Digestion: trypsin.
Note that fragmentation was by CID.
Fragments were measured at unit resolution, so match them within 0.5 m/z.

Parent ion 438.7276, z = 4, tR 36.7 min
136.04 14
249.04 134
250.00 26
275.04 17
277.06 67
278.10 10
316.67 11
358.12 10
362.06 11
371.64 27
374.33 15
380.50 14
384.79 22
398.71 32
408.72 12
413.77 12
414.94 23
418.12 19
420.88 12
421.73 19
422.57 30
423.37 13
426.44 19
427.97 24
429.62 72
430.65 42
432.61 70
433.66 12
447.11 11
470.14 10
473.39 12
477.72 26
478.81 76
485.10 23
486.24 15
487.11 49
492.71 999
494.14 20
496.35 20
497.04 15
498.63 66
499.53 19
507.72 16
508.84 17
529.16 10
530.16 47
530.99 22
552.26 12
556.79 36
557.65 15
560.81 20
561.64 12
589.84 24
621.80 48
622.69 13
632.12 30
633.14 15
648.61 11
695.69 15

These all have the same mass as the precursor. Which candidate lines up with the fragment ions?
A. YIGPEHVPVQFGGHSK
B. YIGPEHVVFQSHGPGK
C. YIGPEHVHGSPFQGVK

Final answer: A, YIGPEHVPVQFGGHSK. The b and y ion matches total 16 for A, 8 for B and 6 for C.

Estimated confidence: 0.99
Fragment assignments: 249.04 is a2, 277.06 is b2, 427.97 is y4, 478.81 is y9²⁺, 485.10 is y5, 492.71 is y14³⁺, 632.12 is y6, 633.14 is y6+i